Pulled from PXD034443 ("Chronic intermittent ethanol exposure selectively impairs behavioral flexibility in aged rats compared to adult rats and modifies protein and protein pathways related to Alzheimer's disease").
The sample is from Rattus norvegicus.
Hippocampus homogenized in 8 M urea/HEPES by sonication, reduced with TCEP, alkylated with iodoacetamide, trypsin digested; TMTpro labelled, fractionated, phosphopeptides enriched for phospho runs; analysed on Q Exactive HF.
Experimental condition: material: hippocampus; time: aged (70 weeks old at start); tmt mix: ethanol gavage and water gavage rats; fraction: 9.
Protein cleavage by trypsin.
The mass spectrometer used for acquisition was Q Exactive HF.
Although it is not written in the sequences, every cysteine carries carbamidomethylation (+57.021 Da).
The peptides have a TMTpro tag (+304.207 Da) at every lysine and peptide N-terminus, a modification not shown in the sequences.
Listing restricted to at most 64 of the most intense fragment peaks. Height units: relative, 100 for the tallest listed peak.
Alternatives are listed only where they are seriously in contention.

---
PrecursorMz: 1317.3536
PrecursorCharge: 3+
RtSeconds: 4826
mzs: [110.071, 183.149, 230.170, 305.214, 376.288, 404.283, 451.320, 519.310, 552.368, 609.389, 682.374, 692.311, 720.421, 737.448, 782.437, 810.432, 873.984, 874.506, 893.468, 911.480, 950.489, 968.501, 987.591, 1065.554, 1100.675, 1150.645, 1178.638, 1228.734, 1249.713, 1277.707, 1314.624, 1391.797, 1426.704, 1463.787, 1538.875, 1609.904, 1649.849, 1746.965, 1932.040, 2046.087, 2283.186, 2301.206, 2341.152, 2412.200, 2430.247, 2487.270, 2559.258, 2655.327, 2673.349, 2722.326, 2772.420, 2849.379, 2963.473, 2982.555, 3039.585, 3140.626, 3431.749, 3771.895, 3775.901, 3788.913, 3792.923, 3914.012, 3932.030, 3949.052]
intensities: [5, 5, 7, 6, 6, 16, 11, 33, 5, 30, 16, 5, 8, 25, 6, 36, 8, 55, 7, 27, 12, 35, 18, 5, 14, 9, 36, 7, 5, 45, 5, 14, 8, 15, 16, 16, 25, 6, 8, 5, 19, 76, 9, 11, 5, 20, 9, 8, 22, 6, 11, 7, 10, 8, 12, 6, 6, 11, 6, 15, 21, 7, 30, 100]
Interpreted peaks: 110.07 is imm. H | 305.21 is cleaved tag | 376.29 is a1 | 404.28 is b1 | 451.32 is y1 | 519.31 is b2 | 552.37 is y2 | 609.39 is y3 | 682.37 is b3 | 720.42 is y4-NH3 | 737.45 is y4 | 782.44 is a4 | 810.43 is b4 | 873.98 is y12 2+ | 874.51 is y5 | 893.47 is b5-H2O | 911.48 is b5 | 950.49 is b6-H2O | 968.50 is b6 | 987.59 is y6 | 1065.55 is b7 | 1100.68 is y7 | 1150.65 is a8 | 1178.64 is b8 | 1228.73 is y8 | 1249.71 is a9 | 1277.71 is b9 | 1391.80 is y9 | 1463.79 is b10 | 1538.88 is y10 | 1609.90 is y11 | 1649.85 is b12 | 1746.97 is y12 | 1932.04 is y14 | 2046.09 is y15 | 2283.19 is y18-H2O | 2301.21 is y18 | 2341.15 is b19 | 2412.20 is b20 | 2430.25 is y19 | 2487.27 is y20 | 2559.26 is b21 | 2655.33 is y21-H2O | 2673.35 is y21 | 2722.33 is b22 | 2772.42 is y22 | 2963.47 is b24 | 2982.56 is y24 | 3039.59 is y25 | 3140.63 is y26 | 3431.75 is y28
Possible identities:
1. VDYQTGPIVWGEPGTNGQHAFYQLIHQGTK: confident
Modified residues: only the fixed ones; Mass error: -0.5 ppm; Bonds covered: 26 of 29; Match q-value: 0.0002; Protein: Glucose-6-phosphate isomerase (Gpi, Q6P6V0); Location: 371-400; Measured neutral mass: 3949.039 Da